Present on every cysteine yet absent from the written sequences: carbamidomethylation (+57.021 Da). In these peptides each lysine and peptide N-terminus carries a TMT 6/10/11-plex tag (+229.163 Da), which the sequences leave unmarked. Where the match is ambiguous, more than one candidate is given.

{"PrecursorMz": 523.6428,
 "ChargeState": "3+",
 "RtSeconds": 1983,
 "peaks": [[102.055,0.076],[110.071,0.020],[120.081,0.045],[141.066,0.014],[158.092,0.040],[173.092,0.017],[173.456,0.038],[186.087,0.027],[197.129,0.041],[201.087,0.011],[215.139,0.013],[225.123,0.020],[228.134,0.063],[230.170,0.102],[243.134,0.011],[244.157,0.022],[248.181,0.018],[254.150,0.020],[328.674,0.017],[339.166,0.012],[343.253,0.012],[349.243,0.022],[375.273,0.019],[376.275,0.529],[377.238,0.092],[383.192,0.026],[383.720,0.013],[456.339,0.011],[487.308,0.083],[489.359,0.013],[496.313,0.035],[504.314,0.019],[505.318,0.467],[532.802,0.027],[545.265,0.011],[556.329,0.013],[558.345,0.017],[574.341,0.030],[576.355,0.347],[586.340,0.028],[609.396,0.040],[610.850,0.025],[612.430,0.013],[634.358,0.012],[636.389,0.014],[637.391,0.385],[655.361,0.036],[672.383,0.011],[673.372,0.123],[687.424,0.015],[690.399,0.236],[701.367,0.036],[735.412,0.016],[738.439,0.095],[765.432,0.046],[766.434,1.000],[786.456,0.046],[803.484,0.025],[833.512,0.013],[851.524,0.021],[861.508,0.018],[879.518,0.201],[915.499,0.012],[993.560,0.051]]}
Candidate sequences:
- FFLELNAEK	0.99
Modified residues: only the fixed ones; Elemental formula: C69[13C]8H119N13[15N]2O19; Calculated monoisotopic mass: 1567.9016 Da; Explained intensity: 87%; Bonds covered: 7 of 8; Taxon: Homo sapiens
Fragment annotation: 102.055 imm. E, 120.081 imm. F, 158.092 internal NA-CO, 173.092 internal AE-CO, 186.087 internal NA, 201.087 internal AE, 215.139 internal LE-CO, 225.123 internal LE-H2O, 228.134 internal LN, 230.170 intact tag, 243.134 internal LE, 244.157 y2-H2O++, 349.243 a1, 376.275 y1, 377.238 b1, 487.308 y2-H2O, 496.313 a2, 505.318 y2, 558.345 y3-H2O, 576.355 y3, 609.396 a3, 637.391 b3, 672.383 y4-H2O, 673.372 y4-NH3, 690.399 y4, 738.439 a4, 766.434 b4, 786.456 y5-NH3, 803.484 y5, 851.524 a5, 861.508 b5-H2O, 879.518 b5, 915.499 y6-NH3, 993.560 b6

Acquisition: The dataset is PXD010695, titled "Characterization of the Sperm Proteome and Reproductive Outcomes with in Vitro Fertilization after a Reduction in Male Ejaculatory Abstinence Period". Source species: Homo sapiens. Recorded for this sample: material: sperm from semen; clinical group: normal. Protease: trypsin. The fragmentation method was HCD, and the measurements were made on Orbitrap Fusion.